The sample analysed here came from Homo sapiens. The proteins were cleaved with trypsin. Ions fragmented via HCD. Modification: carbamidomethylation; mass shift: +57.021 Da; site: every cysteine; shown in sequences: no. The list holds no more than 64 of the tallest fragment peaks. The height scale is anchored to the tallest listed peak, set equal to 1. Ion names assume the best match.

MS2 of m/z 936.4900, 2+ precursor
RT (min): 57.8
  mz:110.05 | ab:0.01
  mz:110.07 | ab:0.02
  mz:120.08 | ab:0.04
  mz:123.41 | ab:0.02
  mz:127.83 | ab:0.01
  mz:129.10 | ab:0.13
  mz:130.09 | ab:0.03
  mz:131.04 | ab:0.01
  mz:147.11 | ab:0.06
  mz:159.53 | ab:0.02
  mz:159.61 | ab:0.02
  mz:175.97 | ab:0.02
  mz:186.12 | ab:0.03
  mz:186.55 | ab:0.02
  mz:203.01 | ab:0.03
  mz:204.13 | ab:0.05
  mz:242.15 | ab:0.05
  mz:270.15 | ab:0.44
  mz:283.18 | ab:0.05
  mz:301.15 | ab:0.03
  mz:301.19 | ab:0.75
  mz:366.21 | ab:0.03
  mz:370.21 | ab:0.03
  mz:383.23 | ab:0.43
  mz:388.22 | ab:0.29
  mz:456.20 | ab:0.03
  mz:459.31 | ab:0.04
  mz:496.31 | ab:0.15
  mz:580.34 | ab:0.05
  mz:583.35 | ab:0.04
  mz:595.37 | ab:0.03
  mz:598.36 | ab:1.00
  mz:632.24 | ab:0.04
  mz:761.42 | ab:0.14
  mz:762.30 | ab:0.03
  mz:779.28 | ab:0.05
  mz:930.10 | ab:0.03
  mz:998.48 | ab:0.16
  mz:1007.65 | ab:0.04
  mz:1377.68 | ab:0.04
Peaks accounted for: 147.11 (y1+ +K); 204.13 (y2+ +G); 301.19 (y3+ +P); 388.22 (y4+ +S); 598.36 (y6+ +PL); 761.42 (y7+ +Y); 270.15 (b2+ +(ac)-NL); 383.23 (b3+ +L); 496.31 (b4+ +L); 583.35 (b5+ +S); 998.48 (b9+); 129.10 (y1-H2O+); 130.09 (y1-NH3+); 186.12 (y2-H2O+); 283.18 (y3-H2O+); 370.21 (y4-H2O+); 580.34 (y6-H2O+); 366.21 (b3-NH3+); 242.15 (a2+)
Sequence: (ac)-NLLLSGDNELYPLSPGK
Match probability: 99%
Elemental formula: C84H134N20O28
Theoretical neutral mass: 1870.9676 Da
Species: Homo sapiens